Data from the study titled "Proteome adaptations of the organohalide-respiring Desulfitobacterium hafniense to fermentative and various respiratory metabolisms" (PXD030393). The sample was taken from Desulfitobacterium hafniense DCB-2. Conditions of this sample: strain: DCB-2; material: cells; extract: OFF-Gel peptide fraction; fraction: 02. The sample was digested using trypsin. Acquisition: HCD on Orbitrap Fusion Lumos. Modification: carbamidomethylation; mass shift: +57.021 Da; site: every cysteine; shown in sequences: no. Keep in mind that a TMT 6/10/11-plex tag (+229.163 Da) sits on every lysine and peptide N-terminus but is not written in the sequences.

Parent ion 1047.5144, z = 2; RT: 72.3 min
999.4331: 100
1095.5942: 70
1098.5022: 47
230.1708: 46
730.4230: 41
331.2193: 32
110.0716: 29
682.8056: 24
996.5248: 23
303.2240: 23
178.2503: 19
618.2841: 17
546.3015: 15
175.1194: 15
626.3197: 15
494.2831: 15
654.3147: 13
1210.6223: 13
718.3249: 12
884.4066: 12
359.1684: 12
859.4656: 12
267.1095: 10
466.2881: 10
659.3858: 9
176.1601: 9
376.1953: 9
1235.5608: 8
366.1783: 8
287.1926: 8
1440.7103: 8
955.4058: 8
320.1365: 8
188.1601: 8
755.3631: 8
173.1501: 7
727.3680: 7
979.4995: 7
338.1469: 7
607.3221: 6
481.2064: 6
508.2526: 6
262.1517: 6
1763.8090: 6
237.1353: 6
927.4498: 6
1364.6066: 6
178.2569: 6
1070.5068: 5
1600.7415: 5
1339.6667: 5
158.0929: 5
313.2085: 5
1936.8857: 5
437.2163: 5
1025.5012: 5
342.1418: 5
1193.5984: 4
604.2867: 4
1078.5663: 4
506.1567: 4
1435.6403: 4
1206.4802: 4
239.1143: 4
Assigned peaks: y1+ at 175.12, y2+ at 262.15, y3+ at 376.20, y5+ at 546.30, y6+ at 659.39, y7+ at 730.42, y8+ at 859.47, y9+ at 996.52, y10+ at 1095.59, y11+ at 1210.62, y12+ at 1339.67, y13+ at 1440.71, y14+ at 1600.74, y15+ at 1763.81, b1+ at 331.22, b2+ at 494.28, b3+ at 654.31, b4+ at 755.36, b5+ at 884.41, b6+ at 999.43, b7+ at 1098.50, b8+ at 1235.56, b8++ at 618.28, b9+ at 1364.61, b9++ at 682.81, b10+ at 1435.64, b10++ at 718.32, y1-NH3+ at 158.09, y3-NH3+ at 359.17, y9-NH3+ at 979.50, y10-NH3+ at 1078.57, y11-NH3+ at 1193.60, a1+ at 303.22, a2+ at 466.29, a3+ at 626.32, a4+ at 727.37, a7+ at 1070.51, VH internal at 237.14, HE-CO internal at 239.11, HE internal at 267.11, HEA-H2O internal at 320.14, HEA internal at 338.15, VHE internal at 366.18, VHEA internal at 437.22, EDVH internal at 481.21, CTED internal at 506.16, immonium H at 110.07, intact tag at 230.17
Top candidate: TYCTEDVHEALGINSR, probability 99%
Elemental formula: C85[13C]4H141N24[15N]O31S | Calculated monoisotopic mass: 2093.0051 Da | Error: +4.4 ppm | Share of listed intensity explained: 87% | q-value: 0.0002 | Protein: Bifunctional protein GlmU (glmU, B8FY55) | Residues: 213-228